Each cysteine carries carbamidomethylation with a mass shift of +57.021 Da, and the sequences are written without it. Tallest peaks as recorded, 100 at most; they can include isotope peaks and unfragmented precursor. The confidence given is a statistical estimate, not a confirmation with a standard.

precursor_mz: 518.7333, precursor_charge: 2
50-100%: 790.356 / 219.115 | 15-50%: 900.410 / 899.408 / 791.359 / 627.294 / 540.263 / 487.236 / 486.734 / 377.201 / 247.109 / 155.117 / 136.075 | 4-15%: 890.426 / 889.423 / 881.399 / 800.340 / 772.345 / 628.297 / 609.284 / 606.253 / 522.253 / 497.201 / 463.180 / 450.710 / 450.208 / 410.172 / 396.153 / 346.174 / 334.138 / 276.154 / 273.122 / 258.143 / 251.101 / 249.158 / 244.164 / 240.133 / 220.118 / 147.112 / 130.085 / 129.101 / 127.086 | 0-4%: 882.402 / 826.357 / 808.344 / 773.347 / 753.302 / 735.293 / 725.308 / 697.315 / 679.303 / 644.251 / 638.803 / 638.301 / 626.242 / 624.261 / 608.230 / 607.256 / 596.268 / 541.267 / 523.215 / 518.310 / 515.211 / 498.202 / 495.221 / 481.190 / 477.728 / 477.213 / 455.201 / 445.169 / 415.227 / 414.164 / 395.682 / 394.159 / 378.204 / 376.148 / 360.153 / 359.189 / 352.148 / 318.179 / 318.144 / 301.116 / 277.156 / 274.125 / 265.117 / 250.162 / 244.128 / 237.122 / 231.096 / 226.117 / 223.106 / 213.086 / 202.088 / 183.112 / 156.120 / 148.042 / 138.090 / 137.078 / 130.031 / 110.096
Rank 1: M[Oxidation]VYSYTEK (99%)
PTMs: oxidation on M1 | Monoisotopic mass: 1035.4583 Da | Precursor mass error: -6.0 ppm | Share of listed intensity explained: 73% | Measured neutral mass: 1035.452 Da | Residues whose order the peaks leave open: none
Identified fragments:
m/z 129.101: y1-H2O+
m/z 130.085: y1-NH3+
m/z 136.075: imm. Y
m/z 137.078: imm. Y iso1
m/z 147.112: y1+
m/z 183.112: b2-CH4SO+
m/z 213.086: internal TE-H2O
m/z 219.115: a2+
m/z 220.118: a2+ iso1
m/z 223.106: internal YS-CO
m/z 231.096: internal TE
m/z 237.122: internal YT-CO
m/z 247.109: b2+
m/z 251.101: internal YS
m/z 258.143: y2-H2O+
m/z 265.117: internal YT
m/z 276.154: y2+
m/z 277.156: y2+ iso1
m/z 334.138: internal SYT-H2O
m/z 346.174: b3-CH4SO+
m/z 352.148: internal SYT
m/z 359.189: y3-H2O+
m/z 376.148: internal YTE-H2O
m/z 377.201: y3+
m/z 378.204: y3+ iso1
m/z 394.159: internal YTE
m/z 395.682: y6++
m/z 396.153: internal YSY-H2O
m/z 410.172: b3+
m/z 414.164: internal YSY
m/z 481.190: internal SYTE
m/z 486.734: p-CH4SO++
m/z 487.236: p-CH4SO++ iso1
m/z 497.201: b4+
m/z 498.202: b4+ iso1
m/z 515.211: internal YSYT
m/z 522.253: y4-H2O+
m/z 540.263: y4+
m/z 541.267: y4+ iso1
m/z 596.268: b5-CH4SO+
m/z 609.284: y5-H2O+
m/z 627.294: y5+
m/z 628.297: y5+ iso1
m/z 697.315: b6-CH4SO+
m/z 772.345: y6-H2O+
m/z 773.347: y6-H2O+ iso1
m/z 790.356: y6+
m/z 791.359: y6+ iso1
m/z 826.357: b7-CH4SO+
m/z 889.423: y7+
m/z 890.426: y7+ iso1

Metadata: Enzymatic digestion was performed using trypsin. Run on Orbitrap Fusion Lumos, fragmented with HCD.